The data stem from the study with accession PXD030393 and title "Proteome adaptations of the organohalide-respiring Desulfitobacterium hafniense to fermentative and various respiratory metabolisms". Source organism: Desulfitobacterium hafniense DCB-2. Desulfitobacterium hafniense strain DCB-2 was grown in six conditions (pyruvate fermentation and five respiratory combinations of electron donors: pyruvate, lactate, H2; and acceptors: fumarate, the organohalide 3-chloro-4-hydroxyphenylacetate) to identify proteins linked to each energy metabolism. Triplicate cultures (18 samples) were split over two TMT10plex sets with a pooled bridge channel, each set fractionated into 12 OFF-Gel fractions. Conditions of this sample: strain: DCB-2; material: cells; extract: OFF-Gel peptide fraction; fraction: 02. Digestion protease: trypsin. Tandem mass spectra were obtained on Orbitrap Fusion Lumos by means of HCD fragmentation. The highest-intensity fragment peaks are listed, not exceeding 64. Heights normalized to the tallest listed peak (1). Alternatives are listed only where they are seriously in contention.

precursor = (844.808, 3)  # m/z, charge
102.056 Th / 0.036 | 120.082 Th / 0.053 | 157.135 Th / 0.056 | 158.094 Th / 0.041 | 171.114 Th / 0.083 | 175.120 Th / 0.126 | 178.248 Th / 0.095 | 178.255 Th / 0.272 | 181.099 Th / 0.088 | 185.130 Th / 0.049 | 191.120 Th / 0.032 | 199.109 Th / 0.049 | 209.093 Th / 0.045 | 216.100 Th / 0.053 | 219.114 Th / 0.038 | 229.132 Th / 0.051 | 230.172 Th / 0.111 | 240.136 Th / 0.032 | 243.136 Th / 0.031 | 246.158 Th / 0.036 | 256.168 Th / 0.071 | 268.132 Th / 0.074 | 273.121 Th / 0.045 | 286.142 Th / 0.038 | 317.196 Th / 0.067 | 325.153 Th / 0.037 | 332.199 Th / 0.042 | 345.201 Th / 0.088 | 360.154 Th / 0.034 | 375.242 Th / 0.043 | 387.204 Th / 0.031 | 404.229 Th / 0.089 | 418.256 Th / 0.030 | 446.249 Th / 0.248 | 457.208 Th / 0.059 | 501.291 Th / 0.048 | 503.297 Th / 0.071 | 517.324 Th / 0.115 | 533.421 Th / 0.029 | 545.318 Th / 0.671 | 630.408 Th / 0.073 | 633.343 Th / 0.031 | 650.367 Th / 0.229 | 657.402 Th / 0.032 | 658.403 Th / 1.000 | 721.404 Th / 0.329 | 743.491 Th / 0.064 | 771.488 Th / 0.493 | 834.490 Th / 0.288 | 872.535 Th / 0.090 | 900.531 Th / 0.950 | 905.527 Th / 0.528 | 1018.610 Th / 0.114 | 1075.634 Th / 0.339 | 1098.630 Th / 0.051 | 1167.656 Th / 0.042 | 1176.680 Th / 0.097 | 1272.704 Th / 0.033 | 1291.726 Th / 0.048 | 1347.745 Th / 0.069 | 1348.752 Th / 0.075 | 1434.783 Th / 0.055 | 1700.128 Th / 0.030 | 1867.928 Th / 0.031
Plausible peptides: {"(tmt)-DTVIIEPTSGNTGIALAFVSAAR": "99%"}
Calculated monoisotopic mass: 2531.3798 Da
Cleavages seen: 20 of 22
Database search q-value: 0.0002
Neutral mass: 2531.402 Da
Stretches of unproven order: P7-T8, G10-N11
Fragment matches: b4 658.403 | b6 900.531 | b3 545.318 | y9 905.527 | b5 771.488 | y11 1075.634 | y7 721.404 | y8 834.490 | b2 446.249 | y6 650.367 | y1 175.120 | a3 517.324 | y10 1018.610 | tag ion 230.172 | y12 1176.680 | a6 872.535 | y4 404.229 | int. PT-H2O 181.099 | b1 345.201 | int. GI 171.114 | y14 M+1 1348.752 | int. PTS-H2O 268.132 | a4 630.408 | y5 503.297 | int. ALA 256.168 | y14 1347.745 | y3 317.196 | a5 743.491 | int. PTSGN 457.208 | int. IA-CO 157.135 | y15 1434.783 | int. NT 216.100 | imm. F 120.082 | y2-NH3 229.132 | b8 1098.630 | int. IA 185.130 | int. PT 199.109 | y10-NH3++ 501.291 | int. GNT 273.121 | int. LAF 332.199 | b9-H2O 1167.656 | y1-NH3 158.094 | int. AF 219.114 | int. PTS 286.142 | imm. E 102.056 | y2 246.158 | int. TSGN 360.154 | y13-H2O 1272.704 | int. AF-CO 191.120 | y4-NH3 387.204 | y6-NH3 633.343 | int. IE 243.136 | a2 418.256